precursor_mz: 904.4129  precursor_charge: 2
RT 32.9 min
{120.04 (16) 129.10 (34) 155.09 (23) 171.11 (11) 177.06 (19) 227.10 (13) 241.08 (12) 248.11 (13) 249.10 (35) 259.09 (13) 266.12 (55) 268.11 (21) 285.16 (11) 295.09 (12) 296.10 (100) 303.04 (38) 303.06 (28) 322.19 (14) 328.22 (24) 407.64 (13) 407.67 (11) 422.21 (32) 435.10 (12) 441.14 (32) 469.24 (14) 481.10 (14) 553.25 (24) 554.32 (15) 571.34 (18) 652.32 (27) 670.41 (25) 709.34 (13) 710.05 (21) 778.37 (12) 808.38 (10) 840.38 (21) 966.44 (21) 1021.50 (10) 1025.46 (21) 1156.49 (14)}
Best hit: HQGVMVGMGQKDSYVGD, probability 0.90
Modifications: none
Elemental formula: C75H118N22O26S2
Calculated monoisotopic mass: 1806.8029 Da
Error: +4.6 ppm
Backbone bonds with an ion: 7 of 16
Specificity: one end was not made by the enzyme
Fragment ions:
ion	m/z
b2	266.12
b2-NH3	249.10
b4	422.21
b6	652.32
b5	553.25
b10	1025.46
b8	840.38
y11	1156.49
b7	709.34
b2-H2O	248.11
int QGV	285.16

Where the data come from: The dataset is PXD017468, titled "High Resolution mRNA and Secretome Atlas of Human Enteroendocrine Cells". The sample was taken from Homo sapiens. Recorded for this sample: material: organoid conditioned medium; treatment: forskolin; dose: 10 µM; time: 24 h secretion after 5 days differentiation; extract: 10 kDa filtrate, endogenous peptides. Proteins were subjected to digestion with trypsin. Fragment spectra were generated by HCD and measured on Q Exactive HF.